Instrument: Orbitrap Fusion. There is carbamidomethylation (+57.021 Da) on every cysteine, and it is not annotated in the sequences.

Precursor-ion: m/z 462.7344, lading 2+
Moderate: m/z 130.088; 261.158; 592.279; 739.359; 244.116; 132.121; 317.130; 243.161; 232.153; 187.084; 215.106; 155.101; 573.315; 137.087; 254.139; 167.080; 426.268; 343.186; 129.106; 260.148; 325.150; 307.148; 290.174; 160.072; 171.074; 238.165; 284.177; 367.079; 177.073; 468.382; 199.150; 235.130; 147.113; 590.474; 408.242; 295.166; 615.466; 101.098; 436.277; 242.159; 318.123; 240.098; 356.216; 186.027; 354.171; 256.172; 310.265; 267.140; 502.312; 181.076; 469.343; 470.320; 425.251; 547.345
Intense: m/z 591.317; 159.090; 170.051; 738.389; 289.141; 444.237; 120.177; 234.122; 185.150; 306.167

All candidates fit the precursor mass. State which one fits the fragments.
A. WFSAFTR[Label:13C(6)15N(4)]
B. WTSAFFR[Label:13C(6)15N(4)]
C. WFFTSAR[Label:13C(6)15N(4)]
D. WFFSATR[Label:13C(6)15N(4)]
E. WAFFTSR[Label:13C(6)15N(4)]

C, that is, WFFTSAR[Label:13C(6)15N(4)]. For the b and y ions, the match counts are 2 for A, 1 for B, 5 for C, 3 for D and 1 for E.

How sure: 0.99
Peak identities: imm(W) 159.090, y2 256.172, a2 306.167, y3 343.186, y4 444.237, y5-H2O 573.315, y5 591.317, y6 738.389